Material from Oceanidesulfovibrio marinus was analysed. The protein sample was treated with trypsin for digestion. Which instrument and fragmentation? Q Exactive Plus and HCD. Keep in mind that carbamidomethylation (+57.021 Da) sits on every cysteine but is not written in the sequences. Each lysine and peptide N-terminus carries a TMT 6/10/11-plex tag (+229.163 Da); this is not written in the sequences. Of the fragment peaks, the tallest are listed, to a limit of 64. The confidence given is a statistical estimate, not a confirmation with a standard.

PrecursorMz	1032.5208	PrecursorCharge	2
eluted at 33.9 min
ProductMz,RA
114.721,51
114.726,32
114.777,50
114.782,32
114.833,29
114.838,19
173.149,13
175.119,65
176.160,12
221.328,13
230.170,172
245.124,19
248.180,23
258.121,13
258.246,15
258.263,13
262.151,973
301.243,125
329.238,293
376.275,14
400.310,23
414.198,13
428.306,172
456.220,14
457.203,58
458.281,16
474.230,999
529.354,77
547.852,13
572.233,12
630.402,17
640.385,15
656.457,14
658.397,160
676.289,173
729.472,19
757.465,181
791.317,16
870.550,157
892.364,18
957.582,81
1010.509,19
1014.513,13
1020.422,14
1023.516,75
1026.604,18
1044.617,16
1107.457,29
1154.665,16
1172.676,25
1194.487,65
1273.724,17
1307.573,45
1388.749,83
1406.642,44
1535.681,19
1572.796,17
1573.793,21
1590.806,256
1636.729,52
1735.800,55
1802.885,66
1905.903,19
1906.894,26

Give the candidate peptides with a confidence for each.
VVTEVLSSQTDSDPDSR (confidence 0.99)

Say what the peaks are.
175.119 (y1); 230.170 (cleaved tag); 245.124 (y2-NH3); 262.151 (y2); 301.243 (a1); 329.238 (b1); 400.310 (a2); 428.306 (b2); 456.220 (y4-H2O); 457.203 (y4-NH3); 474.230 (y4); 529.354 (b3); 572.233 (y5-NH3); 630.402 (a4); 640.385 (b4-H2O); 658.397 (b4); 676.289 (y6); 729.472 (a5); 757.465 (b5); 791.317 (y7); 870.550 (b6); 892.364 (y8); 957.582 (b7); 1020.422 (y9); 1023.516 (precursor-H2O^2); 1026.604 (b8-H2O); 1044.617 (b8); 1107.457 (y10); 1154.665 (b9-H2O); 1172.676 (b9); 1194.487 (y11); 1273.724 (b10); 1307.573 (y12); 1388.749 (b11); 1406.642 (y13); 1535.681 (y14); 1572.796 (b13-H2O); 1573.793 (b13-H2O isotope); 1590.806 (b13); 1636.729 (y15); 1735.800 (y16); 1802.885 (b15)

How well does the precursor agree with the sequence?
That is an error of +2.4 ppm, since the calculated m/z is 1032.5184.

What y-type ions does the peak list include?
y1, y2, y4, y6, y7, y8, y9, y10, y11, y12, y13, y14, y15 and y16.

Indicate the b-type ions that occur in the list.
b1, b2, b3, b4, b5, b6, b7, b8, b9, b10, b11, b13 and b15.

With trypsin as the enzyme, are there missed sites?
None were missed.